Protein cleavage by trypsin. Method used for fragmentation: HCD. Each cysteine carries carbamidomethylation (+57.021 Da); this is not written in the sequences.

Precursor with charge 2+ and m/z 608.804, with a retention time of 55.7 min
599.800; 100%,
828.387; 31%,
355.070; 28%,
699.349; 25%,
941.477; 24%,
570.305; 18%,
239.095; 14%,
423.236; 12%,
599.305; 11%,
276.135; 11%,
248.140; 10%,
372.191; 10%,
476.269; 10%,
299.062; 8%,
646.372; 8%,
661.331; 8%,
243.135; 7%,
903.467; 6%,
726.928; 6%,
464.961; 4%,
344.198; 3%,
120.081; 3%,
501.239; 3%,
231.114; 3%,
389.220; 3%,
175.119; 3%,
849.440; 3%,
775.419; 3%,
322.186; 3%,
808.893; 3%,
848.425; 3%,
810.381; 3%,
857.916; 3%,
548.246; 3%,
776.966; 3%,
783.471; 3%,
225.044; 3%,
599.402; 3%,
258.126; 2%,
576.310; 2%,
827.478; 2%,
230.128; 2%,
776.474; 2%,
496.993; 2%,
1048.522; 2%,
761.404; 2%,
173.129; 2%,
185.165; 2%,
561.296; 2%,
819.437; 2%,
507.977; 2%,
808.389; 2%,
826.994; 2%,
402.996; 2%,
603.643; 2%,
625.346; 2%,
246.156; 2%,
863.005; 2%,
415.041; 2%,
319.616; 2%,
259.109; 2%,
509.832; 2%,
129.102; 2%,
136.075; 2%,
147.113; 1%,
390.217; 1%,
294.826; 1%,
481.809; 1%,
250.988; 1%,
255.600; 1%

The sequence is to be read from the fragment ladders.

The precursor is at m/z 608.804, its charge is 2+, and its neutral mass is 1215.593 Da.

y series, read from the C-terminus, starting from water plus a proton (19.018):
y1 175.119: +156.101 = R
y2 322.186: +147.067 = F
y3 423.236: +101.050 = T
y4 570.305: +147.069 = F
y5 699.349: +129.044 = E
y6 828.387: +129.038 = tentatively E
y7 941.477: +113.090 = L/I
Spacing between the final y ion and MH+: 275.12 = possibly F + Q, or K + M(+15.99) (order not shown)

Here is the b series, read from the N-terminus and starting from a proton (1.007):
b2 276.135: +275.128 = possibly F + Q, or K + M(+15.99) (order not shown)
b3 389.220: +113.085 = L/I

These steps get as far as [gap 275.128]L[gap 129.038]EFTFR, leaving the gaps open. Read L as L or I.

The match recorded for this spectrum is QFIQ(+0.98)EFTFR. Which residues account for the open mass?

The gap of 275.128 is QF, calculated 275.127.
The gap of 129.038 is Q(+0.98), calculated 129.043.
Peptide mass: 1215.592 Da (calculated).

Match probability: 99%
Fragment annotation:
120.081 → imm(F)
175.119 → y(1)
243.135 → internal IQ(+0.98)
248.140 → a(2)
258.126 → b(2)-H2O
259.109 → b(2)-NH3
276.135 → b(2)
322.186 → y(2)
372.191 → b(3)-NH3
389.220 → b(3)
423.236 → y(3)
501.239 → b(4)-NH3
570.305 → y(4)
599.800 → p-H2O++
699.349 → y(5)
810.381 → y(6)-H2O
828.387 → y(6)
941.477 → y(7)